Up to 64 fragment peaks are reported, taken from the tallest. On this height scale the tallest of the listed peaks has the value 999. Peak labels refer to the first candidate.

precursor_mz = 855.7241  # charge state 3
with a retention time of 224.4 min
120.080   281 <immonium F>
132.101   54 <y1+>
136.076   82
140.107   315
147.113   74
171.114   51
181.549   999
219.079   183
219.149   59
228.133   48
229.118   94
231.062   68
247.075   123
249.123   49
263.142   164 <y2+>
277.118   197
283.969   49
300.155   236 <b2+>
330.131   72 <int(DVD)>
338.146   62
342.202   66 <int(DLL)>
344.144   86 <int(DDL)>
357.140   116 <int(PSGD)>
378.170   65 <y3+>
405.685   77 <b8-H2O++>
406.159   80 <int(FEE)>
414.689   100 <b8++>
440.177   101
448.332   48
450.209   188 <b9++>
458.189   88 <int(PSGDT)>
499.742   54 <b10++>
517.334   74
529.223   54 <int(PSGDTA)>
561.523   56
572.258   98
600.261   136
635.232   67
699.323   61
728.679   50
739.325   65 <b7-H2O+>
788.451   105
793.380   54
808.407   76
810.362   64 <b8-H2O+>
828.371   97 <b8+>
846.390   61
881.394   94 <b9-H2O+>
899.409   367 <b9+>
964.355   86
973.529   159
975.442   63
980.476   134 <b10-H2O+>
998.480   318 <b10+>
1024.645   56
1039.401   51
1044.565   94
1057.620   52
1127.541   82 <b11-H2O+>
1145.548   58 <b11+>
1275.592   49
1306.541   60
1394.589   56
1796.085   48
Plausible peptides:
1) DK[+56.0262]PSGDTAAVFEEGGDVDDLLDMI (40%)
Measured neutral mass: 2564.150 Da

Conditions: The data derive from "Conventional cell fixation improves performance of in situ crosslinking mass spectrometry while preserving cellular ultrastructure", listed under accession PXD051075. The study's record names Escherichia coli and Homo sapiens. Conditions of this sample: strain: A549; material: cells; treatment: 4% formaldehyde fixation; dose: 1 mM labeling reagent; time: 30 min labeling; medium: Ham's F-12K with 10% FBS. Enzymatic digestion was performed using trypsin. The peptide ions were fragmented by HCD; the mass spectrometer was Orbitrap Eclipse.